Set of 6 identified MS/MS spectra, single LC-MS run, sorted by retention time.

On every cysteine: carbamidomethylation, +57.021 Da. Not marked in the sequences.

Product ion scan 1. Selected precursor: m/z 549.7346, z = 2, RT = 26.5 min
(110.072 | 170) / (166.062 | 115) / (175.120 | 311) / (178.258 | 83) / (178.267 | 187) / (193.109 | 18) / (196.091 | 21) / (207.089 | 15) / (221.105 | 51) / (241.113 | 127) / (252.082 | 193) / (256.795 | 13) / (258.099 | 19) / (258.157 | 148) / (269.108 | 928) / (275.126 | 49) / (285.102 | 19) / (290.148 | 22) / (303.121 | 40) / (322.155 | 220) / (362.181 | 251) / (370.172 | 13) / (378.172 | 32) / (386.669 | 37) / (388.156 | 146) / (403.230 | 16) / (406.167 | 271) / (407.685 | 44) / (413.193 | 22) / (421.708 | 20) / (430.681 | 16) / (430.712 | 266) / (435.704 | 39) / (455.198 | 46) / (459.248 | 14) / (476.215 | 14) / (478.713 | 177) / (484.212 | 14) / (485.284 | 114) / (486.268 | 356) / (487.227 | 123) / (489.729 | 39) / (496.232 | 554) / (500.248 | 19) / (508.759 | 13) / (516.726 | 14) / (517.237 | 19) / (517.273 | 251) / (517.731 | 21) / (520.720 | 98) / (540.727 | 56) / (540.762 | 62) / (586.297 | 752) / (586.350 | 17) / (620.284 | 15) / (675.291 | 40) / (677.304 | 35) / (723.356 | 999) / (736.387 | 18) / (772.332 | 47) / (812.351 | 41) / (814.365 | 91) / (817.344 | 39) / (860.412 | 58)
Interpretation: M[Oxidation]HHCNIDR
Match confidence: high
Monoisotopic mass: 1097.4495 Da
Share of listed intensity explained: 14%
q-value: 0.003
Termini: one end was not made by the enzyme
Peak labels:
(110.072 | 170) <imm(H)> / (166.062 | 115) <n/a> / (175.120 | 311) <y1> / (178.258 | 83) <n/a> / (178.267 | 187) <n/a> / (193.109 | 18) <n/a> / (196.091 | 21) <n/a> / (207.089 | 15) <n/a> / (221.105 | 51) <b2-CH4SO> / (241.113 | 127) <n/a> / (252.082 | 193) <n/a> / (256.795 | 13) <n/a> / (258.099 | 19) <n/a> / (258.157 | 148) <n/a> / (269.108 | 928) <n/a> / (275.126 | 49) <n/a> / (285.102 | 19) <b2> / (290.148 | 22) <y2> / (303.121 | 40) <n/a> / (322.155 | 220) <n/a> / (362.181 | 251) <n/a> / (370.172 | 13) <n/a> / (378.172 | 32) <n/a> / (386.669 | 37) <n/a> / (388.156 | 146) <n/a> / (403.230 | 16) <y3> / (406.167 | 271) <n/a> / (407.685 | 44) <y6++> / (413.193 | 22) <n/a> / (421.708 | 20) <n/a> / (430.681 | 16) <n/a> / (430.712 | 266) <n/a> / (435.704 | 39) <n/a> / (455.198 | 46) <n/a> / (459.248 | 14) <n/a> / (476.215 | 14) <y7++> / (478.713 | 177) <n/a> / (484.212 | 14) <n/a> / (485.284 | 114) <n/a> / (486.268 | 356) <n/a> / (487.227 | 123) <n/a> / (489.729 | 39) <n/a> / (496.232 | 554) <n/a> / (500.248 | 19) <y4-NH3> / (508.759 | 13) <n/a> / (516.726 | 14) <n/a> / (517.237 | 19) <n/a> / (517.273 | 251) <y4> / (517.731 | 21) <parent-CH4SO++> / (520.720 | 98) <n/a> / (540.727 | 56) <parent-H2O++> / (540.762 | 62) <n/a> / (586.297 | 752) <n/a> / (586.350 | 17) <n/a> / (620.284 | 15) <n/a> / (675.291 | 40) <n/a> / (677.304 | 35) <y5> / (723.356 | 999) <n/a> / (736.387 | 18) <n/a> / (772.332 | 47) <n/a> / (812.351 | 41) <n/a> / (814.365 | 91) <y6> / (817.344 | 39) <n/a> / (860.412 | 58) <n/a>

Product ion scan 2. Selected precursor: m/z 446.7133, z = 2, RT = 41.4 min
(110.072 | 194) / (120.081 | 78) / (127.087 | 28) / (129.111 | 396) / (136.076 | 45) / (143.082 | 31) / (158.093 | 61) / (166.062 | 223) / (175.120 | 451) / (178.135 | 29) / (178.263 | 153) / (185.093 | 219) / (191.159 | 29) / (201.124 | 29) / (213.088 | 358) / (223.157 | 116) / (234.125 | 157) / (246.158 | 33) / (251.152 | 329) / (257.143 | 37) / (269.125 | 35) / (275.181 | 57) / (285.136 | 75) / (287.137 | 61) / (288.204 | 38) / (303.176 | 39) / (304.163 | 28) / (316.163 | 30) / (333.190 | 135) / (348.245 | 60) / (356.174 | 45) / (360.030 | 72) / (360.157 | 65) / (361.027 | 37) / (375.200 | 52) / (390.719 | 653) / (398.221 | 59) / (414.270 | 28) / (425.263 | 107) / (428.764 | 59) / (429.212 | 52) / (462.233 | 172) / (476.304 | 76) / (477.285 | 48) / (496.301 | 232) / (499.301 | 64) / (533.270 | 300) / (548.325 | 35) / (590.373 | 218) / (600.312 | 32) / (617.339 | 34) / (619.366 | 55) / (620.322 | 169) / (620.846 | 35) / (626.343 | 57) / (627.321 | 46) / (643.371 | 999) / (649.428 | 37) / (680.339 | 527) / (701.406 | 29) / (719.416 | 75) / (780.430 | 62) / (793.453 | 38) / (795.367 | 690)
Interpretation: PDFAESAR
Match confidence: very high
Monoisotopic mass: 891.4086 Da
Share of listed intensity explained: 35%
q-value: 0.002
Peak labels:
(110.072 | 194) <n/a> / (120.081 | 78) <imm(F)> / (127.087 | 28) <n/a> / (129.111 | 396) <n/a> / (136.076 | 45) <n/a> / (143.082 | 31) <n/a> / (158.093 | 61) <y1-NH3> / (166.062 | 223) <n/a> / (175.120 | 451) <y1> / (178.135 | 29) <n/a> / (178.263 | 153) <n/a> / (185.093 | 219) <a2> / (191.159 | 29) <n/a> / (201.124 | 29) <n/a> / (213.088 | 358) <b2> / (223.157 | 116) <n/a> / (234.125 | 157) <n/a> / (246.158 | 33) <y2> / (251.152 | 329) <n/a> / (257.143 | 37) <n/a> / (269.125 | 35) <n/a> / (275.181 | 57) <n/a> / (285.136 | 75) <n/a> / (287.137 | 61) <n/a> / (288.204 | 38) <n/a> / (303.176 | 39) <n/a> / (304.163 | 28) <n/a> / (316.163 | 30) <y3-NH3> / (333.190 | 135) <y3> / (348.245 | 60) <n/a> / (356.174 | 45) <n/a> / (360.030 | 72) <n/a> / (360.157 | 65) <b3> / (361.027 | 37) <n/a> / (375.200 | 52) <n/a> / (390.719 | 653) <n/a> / (398.221 | 59) <n/a> / (414.270 | 28) <n/a> / (425.263 | 107) <n/a> / (428.764 | 59) <n/a> / (429.212 | 52) <n/a> / (462.233 | 172) <y4> / (476.304 | 76) <n/a> / (477.285 | 48) <n/a> / (496.301 | 232) <n/a> / (499.301 | 64) <n/a> / (533.270 | 300) <y5> / (548.325 | 35) <n/a> / (590.373 | 218) <n/a> / (600.312 | 32) <n/a> / (617.339 | 34) <n/a> / (619.366 | 55) <n/a> / (620.322 | 169) <n/a> / (620.846 | 35) <n/a> / (626.343 | 57) <n/a> / (627.321 | 46) <n/a> / (643.371 | 999) <n/a> / (649.428 | 37) <n/a> / (680.339 | 527) <y6> / (701.406 | 29) <n/a> / (719.416 | 75) <n/a> / (780.430 | 62) <n/a> / (793.453 | 38) <n/a> / (795.367 | 690) <y7>

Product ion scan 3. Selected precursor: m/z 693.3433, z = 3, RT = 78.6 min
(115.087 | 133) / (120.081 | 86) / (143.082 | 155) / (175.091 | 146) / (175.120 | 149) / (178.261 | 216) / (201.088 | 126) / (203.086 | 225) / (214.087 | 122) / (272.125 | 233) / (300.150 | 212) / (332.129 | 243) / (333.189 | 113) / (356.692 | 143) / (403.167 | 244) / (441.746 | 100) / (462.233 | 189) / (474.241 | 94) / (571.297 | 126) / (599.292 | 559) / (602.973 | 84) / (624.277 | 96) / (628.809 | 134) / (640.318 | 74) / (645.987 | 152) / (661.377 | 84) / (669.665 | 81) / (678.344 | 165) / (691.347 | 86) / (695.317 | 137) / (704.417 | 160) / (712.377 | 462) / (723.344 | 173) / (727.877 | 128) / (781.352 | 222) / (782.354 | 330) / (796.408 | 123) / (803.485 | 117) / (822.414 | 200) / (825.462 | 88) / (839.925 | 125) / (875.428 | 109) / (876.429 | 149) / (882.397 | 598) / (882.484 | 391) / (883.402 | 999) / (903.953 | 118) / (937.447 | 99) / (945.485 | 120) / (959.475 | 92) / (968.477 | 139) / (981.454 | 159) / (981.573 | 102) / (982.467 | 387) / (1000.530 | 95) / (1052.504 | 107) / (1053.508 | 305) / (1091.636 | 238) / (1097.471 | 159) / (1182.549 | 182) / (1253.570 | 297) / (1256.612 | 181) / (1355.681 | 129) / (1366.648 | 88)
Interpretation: AAEGASHVVN[Deamidated]CVGILHETGR
Match confidence: very high
Monoisotopic mass: 2077.0011 Da
Share of listed intensity explained: 49%
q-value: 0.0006
Peak labels:
(115.087 | 133) <a2> / (120.081 | 86) <n/a> / (143.082 | 155) <b2> / (175.091 | 146) <n/a> / (175.120 | 149) <y1> / (178.261 | 216) <n/a> / (201.088 | 126) <AE internal> / (203.086 | 225) <n/a> / (214.087 | 122) <n/a> / (272.125 | 233) <b3> / (300.150 | 212) <y5++> / (332.129 | 243) <n/a> / (333.189 | 113) <y3> / (356.692 | 143) <y6++> / (403.167 | 244) <n/a> / (441.746 | 100) <y8++> / (462.233 | 189) <y4> / (474.241 | 94) <n/a> / (571.297 | 126) <y10++> / (599.292 | 559) <y5> / (602.973 | 84) <y17+++> / (624.277 | 96) <b7> / (628.809 | 134) <y11++> / (640.318 | 74) <n/a> / (645.987 | 152) <y18+++> / (661.377 | 84) <n/a> / (669.665 | 81) <y19+++> / (678.344 | 165) <y12++> / (691.347 | 86) <n/a> / (695.317 | 137) <n/a> / (704.417 | 160) <n/a> / (712.377 | 462) <y6> / (723.344 | 173) <b8> / (727.877 | 128) <y13++> / (781.352 | 222) <n/a> / (782.354 | 330) <n/a> / (796.408 | 123) <y14++> / (803.485 | 117) <n/a> / (822.414 | 200) <b9> / (825.462 | 88) <y7> / (839.925 | 125) <y15++> / (875.428 | 109) <n/a> / (876.429 | 149) <n/a> / (882.397 | 598) <n/a> / (882.484 | 391) <y8> / (883.402 | 999) <n/a> / (903.953 | 118) <y17++> / (937.447 | 99) <b10> / (945.485 | 120) <n/a> / (959.475 | 92) <y18-H2O++> / (968.477 | 139) <y18++> / (981.454 | 159) <n/a> / (981.573 | 102) <n/a> / (982.467 | 387) <n/a> / (1000.530 | 95) <n/a> / (1052.504 | 107) <n/a> / (1053.508 | 305) <n/a> / (1091.636 | 238) <n/a> / (1097.471 | 159) <b11> / (1182.549 | 182) <n/a> / (1253.570 | 297) <b13> / (1256.612 | 181) <y11> / (1355.681 | 129) <y12> / (1366.648 | 88) <b14>

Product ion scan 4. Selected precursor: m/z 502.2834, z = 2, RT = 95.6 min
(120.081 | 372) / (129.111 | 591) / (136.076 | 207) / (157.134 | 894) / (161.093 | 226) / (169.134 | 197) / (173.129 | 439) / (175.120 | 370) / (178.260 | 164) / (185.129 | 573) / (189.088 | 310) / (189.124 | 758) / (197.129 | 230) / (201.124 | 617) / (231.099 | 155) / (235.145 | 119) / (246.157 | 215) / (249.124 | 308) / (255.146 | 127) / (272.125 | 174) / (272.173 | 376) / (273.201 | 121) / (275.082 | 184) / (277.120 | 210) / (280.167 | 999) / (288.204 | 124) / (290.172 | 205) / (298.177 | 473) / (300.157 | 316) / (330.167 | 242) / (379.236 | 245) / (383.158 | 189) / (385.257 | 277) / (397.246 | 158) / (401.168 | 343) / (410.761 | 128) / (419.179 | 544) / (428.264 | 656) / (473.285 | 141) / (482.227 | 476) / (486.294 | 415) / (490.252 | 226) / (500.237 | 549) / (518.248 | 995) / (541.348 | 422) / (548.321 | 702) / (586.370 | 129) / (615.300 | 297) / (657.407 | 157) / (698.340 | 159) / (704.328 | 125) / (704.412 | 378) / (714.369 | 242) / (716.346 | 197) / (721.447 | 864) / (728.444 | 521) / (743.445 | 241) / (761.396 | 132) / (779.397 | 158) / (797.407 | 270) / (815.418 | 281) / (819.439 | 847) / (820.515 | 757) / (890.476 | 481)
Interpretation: IADYLGVPR
Match confidence: very high
Monoisotopic mass: 1002.5498 Da
Share of listed intensity explained: 25%
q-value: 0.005
Termini: one end was not made by the enzyme
Peak labels:
(120.081 | 372) <n/a> / (129.111 | 591) <n/a> / (136.076 | 207) <imm(Y)> / (157.134 | 894) <a2> / (161.093 | 226) <n/a> / (169.134 | 197) <n/a> / (173.129 | 439) <n/a> / (175.120 | 370) <y1> / (178.260 | 164) <n/a> / (185.129 | 573) <b2> / (189.088 | 310) <n/a> / (189.124 | 758) <n/a> / (197.129 | 230) <n/a> / (201.124 | 617) <n/a> / (231.099 | 155) <n/a> / (235.145 | 119) <n/a> / (246.157 | 215) <n/a> / (249.124 | 308) <n/a> / (255.146 | 127) <y2-NH3> / (272.125 | 174) <n/a> / (272.173 | 376) <y2> / (273.201 | 121) <n/a> / (275.082 | 184) <n/a> / (277.120 | 210) <n/a> / (280.167 | 999) <n/a> / (288.204 | 124) <n/a> / (290.172 | 205) <n/a> / (298.177 | 473) <n/a> / (300.157 | 316) <b3> / (330.167 | 242) <n/a> / (379.236 | 245) <n/a> / (383.158 | 189) <n/a> / (385.257 | 277) <n/a> / (397.246 | 158) <n/a> / (401.168 | 343) <n/a> / (410.761 | 128) <n/a> / (419.179 | 544) <n/a> / (428.264 | 656) <y4> / (473.285 | 141) <n/a> / (482.227 | 476) <n/a> / (486.294 | 415) <n/a> / (490.252 | 226) <n/a> / (500.237 | 549) <n/a> / (518.248 | 995) <n/a> / (541.348 | 422) <y5> / (548.321 | 702) <n/a> / (586.370 | 129) <n/a> / (615.300 | 297) <n/a> / (657.407 | 157) <n/a> / (698.340 | 159) <n/a> / (704.328 | 125) <n/a> / (704.412 | 378) <y6> / (714.369 | 242) <n/a> / (716.346 | 197) <n/a> / (721.447 | 864) <n/a> / (728.444 | 521) <n/a> / (743.445 | 241) <n/a> / (761.396 | 132) <n/a> / (779.397 | 158) <n/a> / (797.407 | 270) <n/a> / (815.418 | 281) <n/a> / (819.439 | 847) <y7> / (820.515 | 757) <n/a> / (890.476 | 481) <y8>

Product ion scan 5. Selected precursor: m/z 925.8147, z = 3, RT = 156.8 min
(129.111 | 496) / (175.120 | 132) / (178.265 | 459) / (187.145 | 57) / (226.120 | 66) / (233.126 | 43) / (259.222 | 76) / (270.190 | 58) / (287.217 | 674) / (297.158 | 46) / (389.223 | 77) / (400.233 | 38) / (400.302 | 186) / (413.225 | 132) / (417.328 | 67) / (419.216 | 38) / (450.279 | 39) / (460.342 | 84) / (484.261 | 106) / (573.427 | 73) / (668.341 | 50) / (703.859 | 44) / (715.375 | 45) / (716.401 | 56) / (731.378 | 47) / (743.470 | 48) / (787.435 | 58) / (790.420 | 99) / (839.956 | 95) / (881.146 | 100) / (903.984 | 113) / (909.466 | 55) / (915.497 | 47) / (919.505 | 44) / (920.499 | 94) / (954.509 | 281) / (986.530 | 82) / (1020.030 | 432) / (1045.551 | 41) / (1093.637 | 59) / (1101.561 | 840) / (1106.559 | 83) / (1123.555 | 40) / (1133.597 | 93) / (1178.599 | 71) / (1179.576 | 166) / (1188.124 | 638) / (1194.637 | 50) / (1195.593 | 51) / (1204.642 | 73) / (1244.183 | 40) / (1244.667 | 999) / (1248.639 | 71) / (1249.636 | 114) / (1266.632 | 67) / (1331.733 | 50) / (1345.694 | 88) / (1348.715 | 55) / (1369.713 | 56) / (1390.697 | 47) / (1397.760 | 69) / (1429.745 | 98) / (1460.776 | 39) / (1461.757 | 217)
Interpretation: TIGGGIGHNLPQEAPQAFAQAVIDVDR via the M+1 peak
Match confidence: high
Monoisotopic mass: 2773.4147 Da
Share of listed intensity explained: 20%
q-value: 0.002
Peak labels:
(129.111 | 496) <n/a> / (175.120 | 132) <y1> / (178.265 | 459) <n/a> / (187.145 | 57) <a2> / (226.120 | 66) <n/a> / (233.126 | 43) <n/a> / (259.222 | 76) <n/a> / (270.190 | 58) <n/a> / (287.217 | 674) <n/a> / (297.158 | 46) <n/a> / (389.223 | 77) <n/a> / (400.233 | 38) <n/a> / (400.302 | 186) <n/a> / (413.225 | 132) <n/a> / (417.328 | 67) <n/a> / (419.216 | 38) <n/a> / (450.279 | 39) <n/a> / (460.342 | 84) <n/a> / (484.261 | 106) <n/a> / (573.427 | 73) <n/a> / (668.341 | 50) <n/a> / (703.859 | 44) <n/a> / (715.375 | 45) <y13++> / (716.401 | 56) <y6> / (731.378 | 47) <n/a> / (743.470 | 48) <n/a> / (787.435 | 58) <y7> / (790.420 | 99) <n/a> / (839.956 | 95) <n/a> / (881.146 | 100) <n/a> / (903.984 | 113) <n/a> / (909.466 | 55) <n/a> / (915.497 | 47) <y8> / (919.505 | 44) <n/a> / (920.499 | 94) <b10> / (954.509 | 281) <n/a> / (986.530 | 82) <y9> / (1020.030 | 432) <n/a> / (1045.551 | 41) <n/a> / (1093.637 | 59) <n/a> / (1101.561 | 840) <y20-NH3++> / (1106.559 | 83) <n/a> / (1123.555 | 40) <n/a> / (1133.597 | 93) <y10> / (1178.599 | 71) <n/a> / (1179.576 | 166) <n/a> / (1188.124 | 638) <n/a> / (1194.637 | 50) <n/a> / (1195.593 | 51) <n/a> / (1204.642 | 73) <y11> / (1244.183 | 40) <n/a> / (1244.667 | 999) <n/a> / (1248.639 | 71) <n/a> / (1249.636 | 114) <n/a> / (1266.632 | 67) <n/a> / (1331.733 | 50) <n/a> / (1345.694 | 88) <b14> / (1348.715 | 55) <n/a> / (1369.713 | 56) <n/a> / (1390.697 | 47) <n/a> / (1397.760 | 69) <n/a> / (1429.745 | 98) <y13> / (1460.776 | 39) <n/a> / (1461.757 | 217) <n/a>

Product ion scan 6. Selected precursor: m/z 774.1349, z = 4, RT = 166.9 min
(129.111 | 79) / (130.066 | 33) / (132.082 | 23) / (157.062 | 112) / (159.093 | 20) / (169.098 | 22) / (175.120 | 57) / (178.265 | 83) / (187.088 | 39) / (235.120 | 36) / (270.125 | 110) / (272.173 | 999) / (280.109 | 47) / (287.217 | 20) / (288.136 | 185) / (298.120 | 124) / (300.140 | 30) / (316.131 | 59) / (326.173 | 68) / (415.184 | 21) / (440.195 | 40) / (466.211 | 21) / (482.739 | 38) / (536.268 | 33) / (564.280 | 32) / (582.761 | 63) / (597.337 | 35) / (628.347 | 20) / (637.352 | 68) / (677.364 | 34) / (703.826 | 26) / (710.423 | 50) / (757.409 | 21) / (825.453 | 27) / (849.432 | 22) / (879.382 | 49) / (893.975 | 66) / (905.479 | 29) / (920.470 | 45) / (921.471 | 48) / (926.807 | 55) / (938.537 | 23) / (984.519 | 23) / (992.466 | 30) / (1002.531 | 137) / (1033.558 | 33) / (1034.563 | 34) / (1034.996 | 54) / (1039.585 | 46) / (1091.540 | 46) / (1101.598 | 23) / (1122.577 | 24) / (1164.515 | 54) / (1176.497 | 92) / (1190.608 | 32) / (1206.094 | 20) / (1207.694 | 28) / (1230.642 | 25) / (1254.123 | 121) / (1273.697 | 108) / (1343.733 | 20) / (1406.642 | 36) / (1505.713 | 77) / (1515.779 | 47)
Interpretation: EWPAMVHGDNGLGDIEVPHTIDLPLDPR
Match confidence: high
Monoisotopic mass: 3092.5026 Da
Share of listed intensity explained: 57%
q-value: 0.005
Peak labels:
(129.111 | 79) <n/a> / (130.066 | 33) <n/a> / (132.082 | 23) <n/a> / (157.062 | 112) <n/a> / (159.093 | 20) <imm(W)> / (169.098 | 22) <PA internal> / (175.120 | 57) <y1> / (178.265 | 83) <n/a> / (187.088 | 39) <n/a> / (235.120 | 36) <PH internal> / (270.125 | 110) <n/a> / (272.173 | 999) <y2> / (280.109 | 47) <n/a> / (287.217 | 20) <n/a> / (288.136 | 185) <a2> / (298.120 | 124) <b2-H2O> / (300.140 | 30) <PAM internal> / (316.131 | 59) <b2> / (326.173 | 68) <EVP internal> / (415.184 | 21) <GDIE internal> / (440.195 | 40) <n/a> / (466.211 | 21) <b4-H2O> / (482.739 | 38) <n/a> / (536.268 | 33) <PAMVH internal> / (564.280 | 32) <PHTID internal> / (582.761 | 63) <n/a> / (597.337 | 35) <y5> / (628.347 | 20) <y11-H2O++> / (637.352 | 68) <y11++> / (677.364 | 34) <PHTIDL internal> / (703.826 | 26) <n/a> / (710.423 | 50) <y6> / (757.409 | 21) <n/a> / (825.453 | 27) <y7> / (849.432 | 22) <n/a> / (879.382 | 49) <n/a> / (893.975 | 66) <y16++> / (905.479 | 29) <n/a> / (920.470 | 45) <n/a> / (921.471 | 48) <n/a> / (926.807 | 55) <y26+++> / (938.537 | 23) <y8> / (984.519 | 23) <n/a> / (992.466 | 30) <n/a> / (1002.531 | 137) <n/a> / (1033.558 | 33) <n/a> / (1034.563 | 34) <n/a> / (1034.996 | 54) <n/a> / (1039.585 | 46) <y9> / (1091.540 | 46) <n/a> / (1101.598 | 23) <n/a> / (1122.577 | 24) <n/a> / (1164.515 | 54) <n/a> / (1176.497 | 92) <b11-H2O> / (1190.608 | 32) <y22++> / (1206.094 | 20) <n/a> / (1207.694 | 28) <n/a> / (1230.642 | 25) <n/a> / (1254.123 | 121) <n/a> / (1273.697 | 108) <y11> / (1343.733 | 20) <n/a> / (1406.642 | 36) <n/a> / (1505.713 | 77) <n/a> / (1515.779 | 47) <n/a>

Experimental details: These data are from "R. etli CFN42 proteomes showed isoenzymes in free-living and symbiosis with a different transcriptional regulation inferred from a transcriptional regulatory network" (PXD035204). Sample: Rhizobium etli CFN 42. Experimental condition: strain: CFN42; material: bacteroids from root nodules; setting: symbiosis with Phaseolus vulgaris; time: 18 days post-inoculation. Proteins were cut into peptides with trypsin. MS instrument: LTQ | fragmentation: HCD.